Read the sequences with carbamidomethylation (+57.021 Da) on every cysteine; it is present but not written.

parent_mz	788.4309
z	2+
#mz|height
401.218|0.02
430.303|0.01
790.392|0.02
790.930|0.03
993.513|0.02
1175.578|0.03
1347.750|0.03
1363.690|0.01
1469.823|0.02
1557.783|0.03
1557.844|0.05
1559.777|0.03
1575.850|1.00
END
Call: EVLQIK(hib)HNFSFK 20% or EVLQIKHNFSFK(hib) 15% or anything else 65%
The fragments leave the site open.
Measured neutral mass: 1574.847 Da
What each peak is under the best match: {"993.513": "y7", "1347.750": "y10", "1575.850": "p"}

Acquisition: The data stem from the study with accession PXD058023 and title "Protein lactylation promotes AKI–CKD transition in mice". The sample was sourced from Mus musculus. The proteins underwent trypsin digestion. Tandem mass spectra were obtained on timsTOF Pro. Peaks come from MaxQuant's processed lists, in which most multiply charged fragments are given as 1+.